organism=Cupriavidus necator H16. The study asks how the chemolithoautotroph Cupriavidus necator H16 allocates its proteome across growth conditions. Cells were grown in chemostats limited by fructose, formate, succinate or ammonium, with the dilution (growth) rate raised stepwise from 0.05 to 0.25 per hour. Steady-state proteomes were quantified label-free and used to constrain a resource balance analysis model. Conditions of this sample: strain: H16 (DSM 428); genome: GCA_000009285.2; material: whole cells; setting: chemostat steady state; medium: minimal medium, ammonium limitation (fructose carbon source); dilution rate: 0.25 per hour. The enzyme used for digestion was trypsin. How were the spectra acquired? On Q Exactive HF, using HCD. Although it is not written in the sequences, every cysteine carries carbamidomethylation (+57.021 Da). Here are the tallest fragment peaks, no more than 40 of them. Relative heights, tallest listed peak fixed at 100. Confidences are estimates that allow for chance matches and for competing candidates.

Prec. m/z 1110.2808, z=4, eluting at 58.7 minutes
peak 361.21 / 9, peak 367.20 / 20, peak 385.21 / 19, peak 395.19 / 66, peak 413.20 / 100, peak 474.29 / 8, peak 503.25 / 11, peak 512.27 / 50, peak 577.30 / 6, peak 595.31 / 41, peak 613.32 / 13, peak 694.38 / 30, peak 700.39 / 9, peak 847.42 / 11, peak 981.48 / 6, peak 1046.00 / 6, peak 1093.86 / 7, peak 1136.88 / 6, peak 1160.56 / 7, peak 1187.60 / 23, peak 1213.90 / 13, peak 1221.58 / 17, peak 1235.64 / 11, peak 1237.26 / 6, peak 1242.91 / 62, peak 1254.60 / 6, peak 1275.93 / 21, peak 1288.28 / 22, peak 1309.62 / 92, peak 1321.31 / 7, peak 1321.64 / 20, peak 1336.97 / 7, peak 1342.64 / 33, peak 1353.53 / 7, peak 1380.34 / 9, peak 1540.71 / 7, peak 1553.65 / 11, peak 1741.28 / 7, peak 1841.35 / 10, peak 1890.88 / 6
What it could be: {"(+26)-DGTLVTVSCAEGDEGRIYDGLLETEVTEVQRGDM(ox)PEIDVK": "40%"}
Observed mass: 4437.094 Da
Peak identities: y3 (361.21), a4 (385.21), b4-H2O (395.19), b4 (413.20), y4 (474.29), b5 (512.27), b6-H2O (595.31), b6 (613.32), b7-H2O (694.38), y6 (700.39), y7 (847.42), y17^2+ (981.48), y18^2+ (1046.00), y29^3+ (1093.86), y30^3+ (1136.88), y31^3+ (1160.56), y21^2+ (1187.60), y32^3+ (1213.90), y33^3+ (1242.91), y34^3+ (1275.93), y35^3+ (1309.62), y36^3+ (1342.64), y37^3+ (1380.34)